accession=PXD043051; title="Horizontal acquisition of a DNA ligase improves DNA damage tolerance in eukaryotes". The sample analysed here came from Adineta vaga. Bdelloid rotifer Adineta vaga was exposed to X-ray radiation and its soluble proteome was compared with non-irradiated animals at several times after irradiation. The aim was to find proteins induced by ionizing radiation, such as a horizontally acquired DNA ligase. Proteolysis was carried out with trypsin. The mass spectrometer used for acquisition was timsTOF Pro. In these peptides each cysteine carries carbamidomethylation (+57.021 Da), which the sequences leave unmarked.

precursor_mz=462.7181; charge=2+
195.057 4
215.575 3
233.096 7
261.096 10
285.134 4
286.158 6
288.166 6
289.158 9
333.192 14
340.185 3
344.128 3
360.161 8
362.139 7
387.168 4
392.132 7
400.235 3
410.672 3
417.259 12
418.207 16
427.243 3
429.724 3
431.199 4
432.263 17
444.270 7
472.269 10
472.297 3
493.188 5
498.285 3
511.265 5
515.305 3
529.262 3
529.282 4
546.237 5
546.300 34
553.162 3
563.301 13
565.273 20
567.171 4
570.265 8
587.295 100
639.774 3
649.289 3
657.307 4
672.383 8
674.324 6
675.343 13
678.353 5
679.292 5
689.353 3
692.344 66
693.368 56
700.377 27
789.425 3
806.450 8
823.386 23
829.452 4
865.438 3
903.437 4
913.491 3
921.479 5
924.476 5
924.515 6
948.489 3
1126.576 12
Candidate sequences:
* TMEMVWK (0.99)
Modifications: none | Monoisotopic mass: 923.4245 Da | Measured neutral mass: 923.422 Da
Matched peaks: {"y_5": 692.344, "y_6": 823.386, "y_3": 432.263, "y_2": 333.192, "y_4": 563.301, "int(EMV)": 360.161, "b_2": 233.096, "int(MEM)": 392.132, "b_3": 362.139, "int(EMVW)": 546.237, "b_3-H2O": 344.128}